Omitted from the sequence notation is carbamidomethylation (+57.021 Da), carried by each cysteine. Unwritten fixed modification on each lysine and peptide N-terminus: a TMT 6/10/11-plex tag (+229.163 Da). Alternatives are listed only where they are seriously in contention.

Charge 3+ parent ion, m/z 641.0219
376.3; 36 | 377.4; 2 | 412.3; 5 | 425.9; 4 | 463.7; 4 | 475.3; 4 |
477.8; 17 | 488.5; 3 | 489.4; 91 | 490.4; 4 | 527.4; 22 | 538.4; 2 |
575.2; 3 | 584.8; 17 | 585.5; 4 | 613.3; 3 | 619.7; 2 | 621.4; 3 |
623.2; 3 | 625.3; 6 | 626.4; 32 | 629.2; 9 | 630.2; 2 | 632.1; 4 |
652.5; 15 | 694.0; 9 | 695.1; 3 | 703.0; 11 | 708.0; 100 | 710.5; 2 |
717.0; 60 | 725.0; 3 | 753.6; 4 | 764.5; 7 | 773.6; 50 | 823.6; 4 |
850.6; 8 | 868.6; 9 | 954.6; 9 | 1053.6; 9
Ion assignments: 376.3 -> y1, 489.4 -> y2, 652.5 -> y3, 753.6 -> y4, 868.6 -> y5, 710.5 -> b4, 823.6 -> b5, 412.3 -> b5^2+, 954.6 -> b6, 477.8 -> b6^2+, 1053.6 -> b7, 527.4 -> b7^2+, 584.8 -> b8^2+, 717.0 -> b10^2+, 773.6 -> b11^2+, 850.6 -> y5-H2O, 475.3 -> y6-H2O^2+, 626.4 -> b9-H2O^2+, 708.0 -> b10-H2O^2+, 764.5 -> b11-H2O^2+, 490.4 -> y2 iso1
Candidates: {"HDLDLMVDTYIK": "almost certain, 99%"}
Monoisotopic mass: 1920.0432 Da
Intensity explained: 86%
Bonds covered: 8 of 11
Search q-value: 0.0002
From protein: 52 kDa repressor of the inhibitor of the protein kinase (THAP12, O43422)
Taxon: Homo sapiens
Order not fixed by the main ion series: H1-D4

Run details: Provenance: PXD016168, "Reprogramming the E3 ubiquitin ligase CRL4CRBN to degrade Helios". This one is from Homo sapiens. Sample details: run type: fraction series; strain: Jurkat; material: cells; health: T-cell acute lymphoblastic leukemia cell line; time: 4 hours; tmt channels: vehicle (DMSO) x3, ALV1 1 µM, ALV2 1 µM; fraction: 18. The proteins underwent trypsin digestion. The instrument in this experiment was Orbitrap Fusion Lumos; ions were fragmented by CID. Fragments were measured at unit resolution, so match them within 0.5 m/z.